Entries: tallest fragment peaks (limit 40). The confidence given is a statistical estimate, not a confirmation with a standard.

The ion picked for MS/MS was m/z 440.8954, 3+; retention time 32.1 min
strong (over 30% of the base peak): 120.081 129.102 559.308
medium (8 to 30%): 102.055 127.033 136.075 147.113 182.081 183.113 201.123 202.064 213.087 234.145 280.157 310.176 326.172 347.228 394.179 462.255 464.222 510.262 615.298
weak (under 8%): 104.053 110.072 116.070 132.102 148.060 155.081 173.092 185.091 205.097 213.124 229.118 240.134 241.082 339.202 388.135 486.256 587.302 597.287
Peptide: KVEEEFPDLSK
Confidence: very high
Mods: none; Formula: C59H93N13O21; Mass error: +2.6 ppm; Intensity explained: 72%; Bonds covered: 7 of 10; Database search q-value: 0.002; Order not fixed by the main ion series: K1-E4
Fragment assignments: 102.055 (E immonium) | 120.081 (F immonium) | 129.102 (y1-H2O) | 147.113 (y1) | 183.113 (internal-LS-H2O) | 185.091 (internal-PD-CO) | 201.123 (internal-LS) | 213.087 (internal-PD) | 229.118 (internal-VE) | 234.145 (y2) | 280.157 (y5²⁺) | 326.172 (internal-PDL) | 339.202 (b3-H2O) | 347.228 (y3) | 388.135 (internal-EEE) | 462.255 (y4) | 486.256 (b4) | 559.308 (y5) | 587.302 (a5) | 597.287 (b5-H2O) | 615.298 (b5)

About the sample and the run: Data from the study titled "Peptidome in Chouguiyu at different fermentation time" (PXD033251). Taxonomy: Siniperca chuatsi. The study profiles the peptidome of Chouguiyu, a traditional fermented mandarin fish, after 0, 4 and 8 days of fermentation, with three samples per time point. It aims to identify ACE inhibitory peptides, their precursor proteins, and the microbes whose proteases may form them. Sample conditions: material: fermented fish (Chouguiyu); treatment: spontaneous fermentation; time: 8 days fermentation; extract: peptide extract (0.01 M HCl, ethanol deproteinised). No protease step here; the peptides were measured undigested. Setup: Q Exactive HF, HCD.